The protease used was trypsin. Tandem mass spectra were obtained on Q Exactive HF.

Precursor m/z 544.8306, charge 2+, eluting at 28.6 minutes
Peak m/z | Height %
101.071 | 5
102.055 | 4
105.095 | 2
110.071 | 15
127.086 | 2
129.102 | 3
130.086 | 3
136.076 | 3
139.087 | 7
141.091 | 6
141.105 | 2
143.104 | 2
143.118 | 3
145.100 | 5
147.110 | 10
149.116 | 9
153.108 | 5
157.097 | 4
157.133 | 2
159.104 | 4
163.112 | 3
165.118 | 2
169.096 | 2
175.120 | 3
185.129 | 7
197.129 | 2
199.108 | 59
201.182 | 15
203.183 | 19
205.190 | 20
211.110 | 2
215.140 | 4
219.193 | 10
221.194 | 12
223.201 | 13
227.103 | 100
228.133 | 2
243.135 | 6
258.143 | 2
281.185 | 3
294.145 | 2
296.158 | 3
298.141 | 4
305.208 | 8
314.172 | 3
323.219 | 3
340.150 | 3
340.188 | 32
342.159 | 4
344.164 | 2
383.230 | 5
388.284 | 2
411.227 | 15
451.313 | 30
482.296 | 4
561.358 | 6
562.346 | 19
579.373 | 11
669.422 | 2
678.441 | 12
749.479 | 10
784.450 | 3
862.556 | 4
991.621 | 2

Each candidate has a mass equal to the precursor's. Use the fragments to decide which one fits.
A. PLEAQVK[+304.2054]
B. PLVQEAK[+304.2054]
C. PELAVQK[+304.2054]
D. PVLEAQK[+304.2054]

C

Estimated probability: 99%
Peak identities:
- 451.313: y1
- 579.373: y2
- 678.441: y3
- 749.479: y4
- 862.556: y5
- 991.621: y6
- 227.103: b2
- 340.188: b3
- 411.227: b4
- 562.346: y2-NH3
- 199.108: a2
- 383.230: a4
- 157.133: internal-LA-CO
- 185.129: internal-LA
- 215.140: internal-EL-CO
- 228.133: internal-VQ
- 243.135: internal-EL
- 296.158: internal-ELA-H2O
- 314.172: internal-ELA
- 101.071: immonium Q
- 102.055: immonium E